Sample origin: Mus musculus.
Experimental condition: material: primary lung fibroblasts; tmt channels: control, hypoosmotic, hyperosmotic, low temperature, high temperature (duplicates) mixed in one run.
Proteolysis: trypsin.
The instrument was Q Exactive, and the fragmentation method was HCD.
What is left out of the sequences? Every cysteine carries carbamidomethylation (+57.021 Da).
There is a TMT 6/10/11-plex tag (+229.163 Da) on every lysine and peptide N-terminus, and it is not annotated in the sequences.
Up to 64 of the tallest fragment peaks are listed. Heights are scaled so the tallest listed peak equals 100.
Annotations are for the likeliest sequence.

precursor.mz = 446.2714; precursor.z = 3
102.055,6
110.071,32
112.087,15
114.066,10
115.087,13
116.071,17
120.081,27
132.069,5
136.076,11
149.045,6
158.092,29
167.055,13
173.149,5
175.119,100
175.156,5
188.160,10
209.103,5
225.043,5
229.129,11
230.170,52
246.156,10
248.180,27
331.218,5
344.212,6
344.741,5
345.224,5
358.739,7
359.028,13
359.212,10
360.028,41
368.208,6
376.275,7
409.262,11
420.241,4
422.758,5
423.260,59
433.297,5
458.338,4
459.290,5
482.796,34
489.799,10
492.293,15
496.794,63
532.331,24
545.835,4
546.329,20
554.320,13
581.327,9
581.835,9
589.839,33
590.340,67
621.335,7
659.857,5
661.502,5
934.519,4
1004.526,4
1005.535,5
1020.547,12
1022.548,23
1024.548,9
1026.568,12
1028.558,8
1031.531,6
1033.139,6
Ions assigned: 175.119 y1 +R, 246.156 y2 +A, 345.224 y3 +V, 492.293 y4 +F, 621.335 y5 +E, 489.799 y6 2+ +K, 359.212 b1 +E, 358.739 b2 2+ +K, 423.260 b3 2+ +E, 496.794 b4 2+ +F, 546.329 b5 2+ +V, 158.092 y1-NH3, 229.129 y2-NH3, 331.218 a1, 102.055 imm(E), 112.087 imm(R-NH3), 120.081 imm(F), 230.170 cleaved tag
Sequence: EKEFVAR
Est. probability: 99%
Modified residues: only the fixed ones | Elemental formula: C55[13C]8H103N13[15N]2O16 | Theoretical neutral mass: 1335.7916 Da | Precursor error: +0.6 ppm | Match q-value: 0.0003 | Source protein: Syntaxin-7 (Stx7, O70439) | Position in protein: 115-121 | Protein's organism: Mus musculus | Measured neutral mass: 1335.792 Da